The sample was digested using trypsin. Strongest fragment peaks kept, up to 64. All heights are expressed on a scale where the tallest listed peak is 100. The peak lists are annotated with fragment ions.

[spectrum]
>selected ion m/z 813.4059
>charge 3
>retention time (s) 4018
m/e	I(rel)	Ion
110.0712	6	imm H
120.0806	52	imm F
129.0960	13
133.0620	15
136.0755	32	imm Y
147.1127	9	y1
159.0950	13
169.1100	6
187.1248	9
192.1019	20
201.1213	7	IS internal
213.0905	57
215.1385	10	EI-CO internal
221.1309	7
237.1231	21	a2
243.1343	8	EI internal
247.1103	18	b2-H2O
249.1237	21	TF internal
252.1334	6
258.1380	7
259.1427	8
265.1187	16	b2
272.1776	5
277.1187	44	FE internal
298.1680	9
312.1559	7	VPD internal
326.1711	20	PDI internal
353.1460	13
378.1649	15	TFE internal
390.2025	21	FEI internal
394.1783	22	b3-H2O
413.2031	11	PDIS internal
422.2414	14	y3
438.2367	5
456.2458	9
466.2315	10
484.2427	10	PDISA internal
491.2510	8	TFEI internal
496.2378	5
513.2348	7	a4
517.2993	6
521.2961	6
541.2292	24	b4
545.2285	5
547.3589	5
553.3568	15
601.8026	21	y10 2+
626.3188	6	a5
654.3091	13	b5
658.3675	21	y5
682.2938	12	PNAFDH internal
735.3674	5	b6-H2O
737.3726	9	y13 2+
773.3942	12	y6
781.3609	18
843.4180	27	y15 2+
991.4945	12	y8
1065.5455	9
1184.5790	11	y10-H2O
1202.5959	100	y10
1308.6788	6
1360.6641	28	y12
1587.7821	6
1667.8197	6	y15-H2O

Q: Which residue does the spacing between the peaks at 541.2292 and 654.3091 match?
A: Difference 113.0799, in line with leucine or isoleucine (L/I) (residue mass 113.0841).

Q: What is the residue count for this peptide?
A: The peptide is 21 residues long.

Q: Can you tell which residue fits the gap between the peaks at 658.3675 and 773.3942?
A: It works out to 115.0267, which fits aspartate (D) (residue mass 115.0269).

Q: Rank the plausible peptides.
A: YTFEIVPDISAPNAFDHVFQK
Reliability: confident